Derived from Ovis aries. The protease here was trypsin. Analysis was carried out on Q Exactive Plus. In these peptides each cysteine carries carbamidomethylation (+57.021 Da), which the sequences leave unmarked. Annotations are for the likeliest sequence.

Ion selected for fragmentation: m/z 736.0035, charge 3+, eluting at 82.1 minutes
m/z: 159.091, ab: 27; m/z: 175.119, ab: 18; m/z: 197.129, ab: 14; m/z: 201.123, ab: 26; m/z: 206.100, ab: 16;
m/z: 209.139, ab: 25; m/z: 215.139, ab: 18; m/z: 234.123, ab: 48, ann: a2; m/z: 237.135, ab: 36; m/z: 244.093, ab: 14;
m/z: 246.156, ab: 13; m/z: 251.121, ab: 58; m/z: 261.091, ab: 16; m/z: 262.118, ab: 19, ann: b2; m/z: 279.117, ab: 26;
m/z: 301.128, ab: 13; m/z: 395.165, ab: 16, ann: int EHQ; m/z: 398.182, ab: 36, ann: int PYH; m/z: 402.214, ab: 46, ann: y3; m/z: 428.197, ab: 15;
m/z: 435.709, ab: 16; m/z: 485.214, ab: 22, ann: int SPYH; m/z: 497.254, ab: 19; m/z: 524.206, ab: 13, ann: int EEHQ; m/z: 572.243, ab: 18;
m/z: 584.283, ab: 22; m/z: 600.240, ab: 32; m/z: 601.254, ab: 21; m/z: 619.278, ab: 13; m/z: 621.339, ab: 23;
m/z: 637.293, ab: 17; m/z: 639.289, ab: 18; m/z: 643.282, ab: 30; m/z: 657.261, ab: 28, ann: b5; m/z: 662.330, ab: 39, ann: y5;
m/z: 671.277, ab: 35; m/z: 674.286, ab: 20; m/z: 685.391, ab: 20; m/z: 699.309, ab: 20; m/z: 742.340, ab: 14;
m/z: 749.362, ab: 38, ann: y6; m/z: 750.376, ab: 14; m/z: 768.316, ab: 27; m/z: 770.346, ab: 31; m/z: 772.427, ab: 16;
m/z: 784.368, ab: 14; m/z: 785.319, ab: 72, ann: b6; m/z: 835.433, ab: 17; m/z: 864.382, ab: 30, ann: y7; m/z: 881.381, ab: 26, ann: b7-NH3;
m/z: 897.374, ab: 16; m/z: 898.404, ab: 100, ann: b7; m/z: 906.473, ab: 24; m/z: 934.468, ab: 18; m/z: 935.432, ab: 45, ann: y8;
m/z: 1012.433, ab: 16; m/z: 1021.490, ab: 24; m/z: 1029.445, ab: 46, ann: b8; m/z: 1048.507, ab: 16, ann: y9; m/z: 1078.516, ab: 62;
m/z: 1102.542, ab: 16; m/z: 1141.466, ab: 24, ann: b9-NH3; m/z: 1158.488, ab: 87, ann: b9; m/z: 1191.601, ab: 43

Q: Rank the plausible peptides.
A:
- NFEEHQLMEIADSPYHVF - 0.99

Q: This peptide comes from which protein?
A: Annexin (JEQ12_013049, A0A835ZK79), residues 225 to 242 (not unique: other genes encoding it, 1).

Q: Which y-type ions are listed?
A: y3, y5, y6, y7, y8 and y9.

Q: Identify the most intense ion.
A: m/z 898.404 is b7: the first 7 residues (NFEEHQL), charge 1+.

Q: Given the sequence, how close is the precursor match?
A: The theoretical m/z is 736.0018, which gives an error of +2.2 ppm.